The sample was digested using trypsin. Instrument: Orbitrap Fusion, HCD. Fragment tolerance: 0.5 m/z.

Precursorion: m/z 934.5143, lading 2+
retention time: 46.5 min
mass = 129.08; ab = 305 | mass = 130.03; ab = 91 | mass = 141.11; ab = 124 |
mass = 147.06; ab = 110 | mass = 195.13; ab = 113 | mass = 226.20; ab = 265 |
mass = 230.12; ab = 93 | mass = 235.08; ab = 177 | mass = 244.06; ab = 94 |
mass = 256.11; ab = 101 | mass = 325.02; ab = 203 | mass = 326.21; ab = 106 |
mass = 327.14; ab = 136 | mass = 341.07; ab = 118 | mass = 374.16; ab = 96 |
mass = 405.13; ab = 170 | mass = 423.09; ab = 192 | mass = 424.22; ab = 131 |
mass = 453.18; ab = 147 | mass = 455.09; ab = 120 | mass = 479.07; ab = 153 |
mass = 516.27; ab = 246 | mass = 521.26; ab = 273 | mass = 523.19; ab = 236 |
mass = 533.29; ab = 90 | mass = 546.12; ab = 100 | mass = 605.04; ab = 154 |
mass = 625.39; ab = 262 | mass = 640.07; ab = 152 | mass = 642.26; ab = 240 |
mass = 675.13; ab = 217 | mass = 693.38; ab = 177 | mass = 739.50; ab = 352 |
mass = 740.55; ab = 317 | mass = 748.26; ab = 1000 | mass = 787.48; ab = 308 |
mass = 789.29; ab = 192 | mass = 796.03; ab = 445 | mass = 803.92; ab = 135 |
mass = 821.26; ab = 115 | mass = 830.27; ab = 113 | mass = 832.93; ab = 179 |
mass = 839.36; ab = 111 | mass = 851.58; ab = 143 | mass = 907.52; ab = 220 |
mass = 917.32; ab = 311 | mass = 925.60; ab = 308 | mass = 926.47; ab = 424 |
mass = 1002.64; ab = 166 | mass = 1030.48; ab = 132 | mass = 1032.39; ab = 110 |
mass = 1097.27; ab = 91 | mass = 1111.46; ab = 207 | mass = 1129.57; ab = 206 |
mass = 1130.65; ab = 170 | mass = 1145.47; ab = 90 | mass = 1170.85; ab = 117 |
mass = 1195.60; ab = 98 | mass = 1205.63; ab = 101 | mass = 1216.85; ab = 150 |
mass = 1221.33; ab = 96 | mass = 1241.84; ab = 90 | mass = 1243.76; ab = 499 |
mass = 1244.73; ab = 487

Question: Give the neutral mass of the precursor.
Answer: Evaluating 2 × (m/z − 1.00728) gives 1867.014 Da.

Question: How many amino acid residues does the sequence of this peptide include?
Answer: The peptide is 16 residues long.

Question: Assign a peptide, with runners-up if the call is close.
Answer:
* RVLSGEFQIVNPHLMK, 0.99

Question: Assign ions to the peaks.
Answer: 129.08 is a1, 147.06 is y1, 256.11 is b2, 341.07 is a3, 374.16 is y3-NH3, 625.39 is y5, 642.26 is b6, 739.50 is y6 or b13^2+, 789.29 is b7, 796.03 is b14^2+, 917.32 is b8, 925.60 is precursor-H2O^2+, 926.47 is precursor-NH3^2+, 1030.48 is b9, 1111.46 is b10-H2O, 1129.57 is b10, 1130.65 is b10 13C, 1243.76 is b11, 1244.73 is b11 13C

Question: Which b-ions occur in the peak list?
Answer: b2, b6, b7, b8, b9, b10, b11 and b14.

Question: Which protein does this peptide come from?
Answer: Ribonucleoside-diphosphate reductase (rrm1.L, Q6GM88), residues 628 to 643; it is shared, with other genes numbering 4.

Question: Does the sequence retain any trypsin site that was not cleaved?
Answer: The number of missed sites is 1: after R1.

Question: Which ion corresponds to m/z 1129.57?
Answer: Assignment for m/z 1129.57: b10, i.e. the first 10 residues (RVLSGEFQIV), charge 1+.